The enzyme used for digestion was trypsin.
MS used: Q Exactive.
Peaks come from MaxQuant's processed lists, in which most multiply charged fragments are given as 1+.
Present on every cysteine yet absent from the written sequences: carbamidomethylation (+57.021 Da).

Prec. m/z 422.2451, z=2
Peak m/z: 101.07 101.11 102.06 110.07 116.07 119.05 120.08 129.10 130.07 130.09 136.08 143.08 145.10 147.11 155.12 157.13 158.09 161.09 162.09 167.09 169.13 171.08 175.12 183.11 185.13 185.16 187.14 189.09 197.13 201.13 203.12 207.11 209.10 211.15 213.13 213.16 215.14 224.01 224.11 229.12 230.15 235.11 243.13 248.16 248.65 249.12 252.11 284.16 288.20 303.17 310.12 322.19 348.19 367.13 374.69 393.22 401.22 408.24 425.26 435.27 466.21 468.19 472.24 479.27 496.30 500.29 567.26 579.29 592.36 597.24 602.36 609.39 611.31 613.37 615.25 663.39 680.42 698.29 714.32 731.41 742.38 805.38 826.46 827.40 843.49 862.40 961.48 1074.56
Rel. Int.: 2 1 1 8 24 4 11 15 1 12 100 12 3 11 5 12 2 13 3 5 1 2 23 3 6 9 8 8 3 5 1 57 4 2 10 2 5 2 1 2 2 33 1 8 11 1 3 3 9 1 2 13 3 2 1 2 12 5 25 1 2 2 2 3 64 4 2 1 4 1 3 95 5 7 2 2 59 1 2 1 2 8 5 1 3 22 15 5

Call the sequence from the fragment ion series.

The uncharged mass of the precursor at m/z 422.2451 (2+) is 842.476 Da.

y series from the C-terminal end, starting value H2O + H+ (19.018):
y1 175.12: +156.10 = R
y2 288.20: +113.08 = L/I
y3 425.26: +137.06 = H
y4 496.30: +71.04 = A
y5 609.39: +113.09 = L/I
y6 680.42: +71.03 = A
From: last y ion; to: whole peptide (MH+); difference: 163.06 = Y

Take a proton (1.007) as the start and read the b series from the N-terminus:
b2 235.11: +234.10 = a gap that fits A + Y, or F + S, or H + P (order open)
b3 348.19: +113.08 = L/I

Matched to YALAHLR, 842.476 Da calc. The steps do not tell L from I, so the letters chosen there are not shown by the ladders.

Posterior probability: 99%
Fragment ions: immonium H = 110.07, immonium Y = 136.08, int AL-CO = 157.13, y1-NH3 = 158.09, y1 = 175.12, int AL = 185.13, a2 = 207.11, int AH = 209.10, b2 = 235.11, y4++ = 248.65, y2 = 288.20, int LAH = 322.19, b3 = 348.19, int ALAH = 393.22, b4-H2O = 401.22, y3-NH3 = 408.24, y3 = 425.26, int LAHL = 435.27, y4-NH3 = 479.27, y4 = 496.30, y5-NH3 = 592.36, y5 = 609.39, y6-NH3 = 663.39, y6 = 680.42, prec = 843.49